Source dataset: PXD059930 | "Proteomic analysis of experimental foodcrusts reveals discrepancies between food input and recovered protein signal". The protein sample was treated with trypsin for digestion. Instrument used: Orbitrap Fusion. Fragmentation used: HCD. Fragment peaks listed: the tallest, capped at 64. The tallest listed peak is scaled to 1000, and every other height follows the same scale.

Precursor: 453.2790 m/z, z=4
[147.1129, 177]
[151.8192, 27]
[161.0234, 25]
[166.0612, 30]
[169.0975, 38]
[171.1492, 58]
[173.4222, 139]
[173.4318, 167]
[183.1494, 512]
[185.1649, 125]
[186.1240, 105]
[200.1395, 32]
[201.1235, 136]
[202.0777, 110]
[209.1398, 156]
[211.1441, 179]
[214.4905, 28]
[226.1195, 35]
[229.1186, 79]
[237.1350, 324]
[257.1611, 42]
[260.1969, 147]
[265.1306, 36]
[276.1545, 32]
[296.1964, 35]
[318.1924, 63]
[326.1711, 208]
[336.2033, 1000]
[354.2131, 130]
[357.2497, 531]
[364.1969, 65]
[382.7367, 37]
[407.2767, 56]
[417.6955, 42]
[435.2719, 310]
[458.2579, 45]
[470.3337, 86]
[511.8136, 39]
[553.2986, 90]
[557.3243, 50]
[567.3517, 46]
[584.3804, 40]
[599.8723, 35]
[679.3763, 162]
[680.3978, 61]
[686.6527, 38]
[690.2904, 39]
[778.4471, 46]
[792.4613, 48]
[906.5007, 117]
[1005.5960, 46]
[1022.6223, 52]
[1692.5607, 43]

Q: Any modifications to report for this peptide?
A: No, there is none to report.

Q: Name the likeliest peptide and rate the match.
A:
1. VVHVPAGKPIDLNIPIK, probability 98%

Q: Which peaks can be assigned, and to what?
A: 336.2033: b3, 357.2497: y3, 183.1494: int. PI-CO, 237.1350: int. VH, 435.2719: b4, 326.1711: int. PID, 211.1441: int. PI, 147.1129: y1, 209.1398: int. VH-CO, 260.1969: y2, 201.1235: int. ID-CO, 354.2131: int. PAGK, 186.1240: int. GK, 553.2986: int. PIDLN, 470.3337: y4, 229.1186: int. ID, 318.1924: b3-H2O, 171.1492: a2, 407.2767: a4, 1022.6223: y9, 557.3243: b11^2, 567.3517: y5-NH3, 1005.5960: y9-NH3, 257.1611: int. AGK, 584.3804: y5, 511.8136: y9^2, 169.0975: int. PA, 226.1195: int. PAG

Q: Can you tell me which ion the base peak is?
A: The identity of the m/z 336.2033 peak is b3: the first 3 residues (VVH), charge 1+.

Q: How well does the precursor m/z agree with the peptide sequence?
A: Calc. m/z 453.2792, error -0.4 ppm.

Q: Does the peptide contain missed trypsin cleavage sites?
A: No missed sites.